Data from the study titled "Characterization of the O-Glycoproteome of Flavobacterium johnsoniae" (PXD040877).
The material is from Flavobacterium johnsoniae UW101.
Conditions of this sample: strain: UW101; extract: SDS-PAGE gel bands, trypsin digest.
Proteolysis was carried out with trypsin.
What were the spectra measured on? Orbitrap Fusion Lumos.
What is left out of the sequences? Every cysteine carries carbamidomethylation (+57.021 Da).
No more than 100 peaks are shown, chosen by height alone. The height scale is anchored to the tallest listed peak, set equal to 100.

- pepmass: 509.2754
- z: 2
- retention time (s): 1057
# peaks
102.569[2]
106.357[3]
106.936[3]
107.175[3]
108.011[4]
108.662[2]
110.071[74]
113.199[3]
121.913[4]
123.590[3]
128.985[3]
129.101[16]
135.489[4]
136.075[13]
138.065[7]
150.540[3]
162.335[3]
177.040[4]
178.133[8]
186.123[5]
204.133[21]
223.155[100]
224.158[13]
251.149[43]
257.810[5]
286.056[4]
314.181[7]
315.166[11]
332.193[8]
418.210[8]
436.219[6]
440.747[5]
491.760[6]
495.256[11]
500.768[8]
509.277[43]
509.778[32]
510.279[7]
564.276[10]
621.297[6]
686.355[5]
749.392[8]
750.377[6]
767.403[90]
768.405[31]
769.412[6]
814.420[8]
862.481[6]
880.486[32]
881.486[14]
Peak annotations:
223.155: a2
767.403: y7
110.071: Imm-H
509.277: p(2+)
251.149: b2
509.778: p(2+) 13C
880.486: y8
768.405: y7 13C
204.133: y2
129.101: y1-H2O
881.486: y8 13C
224.158: a2 13C
136.075: Imm-Y
315.166: y3-NH3
495.256: y4
500.768: p-NH3(2+)
332.193: y3
749.392: y7-H2O
814.420: b7
314.181: y3-H2O
510.279: p(2+) 13C2
862.481: y8-H2O
750.377: y7-NH3
769.412: y7 13C2
436.219: b8(2+)
440.747: y8(2+)
186.123: y2-H2O
686.355: b6
Proposed peptide: HIGSKYQGK (confident)
Chemical formula: C45H72N14O13
Calculated mass: 1016.5403 Da
Explained intensity: 87%
Source protein: OmpA/MotB domain protein (Fjoh_0697, A5FM39)
Organism: Flavobacterium johnsoniae
Neutral mass: 1016.536 Da